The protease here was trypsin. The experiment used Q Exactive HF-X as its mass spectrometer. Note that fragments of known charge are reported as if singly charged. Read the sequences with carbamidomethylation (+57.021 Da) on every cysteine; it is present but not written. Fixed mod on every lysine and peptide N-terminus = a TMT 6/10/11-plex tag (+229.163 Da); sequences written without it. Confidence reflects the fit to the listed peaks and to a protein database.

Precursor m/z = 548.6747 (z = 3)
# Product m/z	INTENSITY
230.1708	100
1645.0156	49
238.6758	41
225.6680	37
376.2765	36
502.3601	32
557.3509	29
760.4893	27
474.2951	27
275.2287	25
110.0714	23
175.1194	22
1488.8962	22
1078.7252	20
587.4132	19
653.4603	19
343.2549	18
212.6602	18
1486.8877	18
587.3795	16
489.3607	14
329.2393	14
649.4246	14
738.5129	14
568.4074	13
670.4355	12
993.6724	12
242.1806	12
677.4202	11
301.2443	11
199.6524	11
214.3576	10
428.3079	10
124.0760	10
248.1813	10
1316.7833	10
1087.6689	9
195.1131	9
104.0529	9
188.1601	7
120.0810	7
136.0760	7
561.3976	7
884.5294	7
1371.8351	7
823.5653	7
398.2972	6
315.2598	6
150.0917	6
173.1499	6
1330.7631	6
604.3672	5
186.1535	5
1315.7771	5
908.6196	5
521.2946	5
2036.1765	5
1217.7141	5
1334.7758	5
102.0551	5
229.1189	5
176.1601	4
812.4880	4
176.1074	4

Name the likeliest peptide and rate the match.
VVEIVDEKVR [0.99]

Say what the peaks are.
102.0551 is imm(E), 175.1194 is y1, 230.1708 is tag ion, 301.2443 is a1, 329.2393 is b1, 428.3079 is b2, 557.3509 is b3, 670.4355 is b4, 760.4893 is y4, 884.5294 is b6, 1087.6689 is y7, 1315.7771 is y9

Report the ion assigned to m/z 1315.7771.
For m/z 1315.7771, the assignment is y9: the last 9 residues (VEIVDEKVR), charge 1+.

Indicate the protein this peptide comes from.
La-related protein 1 (LARP1, Q6PKG0), residues 466 to 475.